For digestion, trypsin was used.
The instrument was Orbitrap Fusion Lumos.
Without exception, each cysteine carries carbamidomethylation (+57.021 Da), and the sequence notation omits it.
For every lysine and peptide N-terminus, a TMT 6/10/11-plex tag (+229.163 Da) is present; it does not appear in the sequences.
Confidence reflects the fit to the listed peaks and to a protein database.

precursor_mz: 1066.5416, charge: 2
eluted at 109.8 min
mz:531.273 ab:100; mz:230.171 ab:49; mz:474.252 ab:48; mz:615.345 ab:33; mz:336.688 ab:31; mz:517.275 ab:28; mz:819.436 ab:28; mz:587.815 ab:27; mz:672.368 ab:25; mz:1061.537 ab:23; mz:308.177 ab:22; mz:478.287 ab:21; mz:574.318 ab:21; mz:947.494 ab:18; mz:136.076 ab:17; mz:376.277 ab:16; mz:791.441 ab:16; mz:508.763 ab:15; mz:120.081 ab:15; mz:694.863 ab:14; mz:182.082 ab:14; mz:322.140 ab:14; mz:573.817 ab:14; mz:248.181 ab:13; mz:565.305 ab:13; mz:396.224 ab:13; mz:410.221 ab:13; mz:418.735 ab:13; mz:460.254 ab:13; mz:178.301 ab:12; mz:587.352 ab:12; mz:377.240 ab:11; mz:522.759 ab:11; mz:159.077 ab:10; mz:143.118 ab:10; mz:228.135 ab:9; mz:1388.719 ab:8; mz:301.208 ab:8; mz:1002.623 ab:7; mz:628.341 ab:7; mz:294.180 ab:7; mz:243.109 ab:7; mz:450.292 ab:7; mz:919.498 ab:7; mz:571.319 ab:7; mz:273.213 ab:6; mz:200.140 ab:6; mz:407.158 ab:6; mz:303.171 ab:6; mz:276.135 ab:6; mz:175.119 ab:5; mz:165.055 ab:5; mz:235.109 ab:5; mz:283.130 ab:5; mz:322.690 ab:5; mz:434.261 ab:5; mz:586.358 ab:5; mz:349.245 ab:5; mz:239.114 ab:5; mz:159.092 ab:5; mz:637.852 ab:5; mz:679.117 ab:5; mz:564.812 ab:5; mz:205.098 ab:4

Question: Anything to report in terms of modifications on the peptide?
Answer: No, there is none to report.

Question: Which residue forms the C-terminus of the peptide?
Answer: Tyrosine [Y].

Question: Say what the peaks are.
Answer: [(120.081, "F immonium"), (136.076, "Y immonium"), (182.082, "y1"), (228.135, "internal GIG"), (230.171, "whole tag"), (283.130, "y2"), (322.140, "y3-H2O"), (349.245, "a1"), (377.240, "b1"), (407.158, "internal DAYG"), (450.292, "a2"), (478.287, "b2"), (587.352, "a3"), (587.815, "b8^2+"), (615.345, "b3"), (628.341, "b9-H2O^2+"), (672.368, "b4"), (694.863, "b10^2+"), (791.441, "a5"), (819.436, "b5"), (919.498, "a6"), (947.494, "b6"), (1061.537, "b7"), (1388.719, "b10")]

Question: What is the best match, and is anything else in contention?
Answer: FTHGFQNIVDAYGIGTY (0.99)

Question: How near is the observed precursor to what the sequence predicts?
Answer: The error is +5.1 ppm relative to the theoretical m/z of 1066.5361.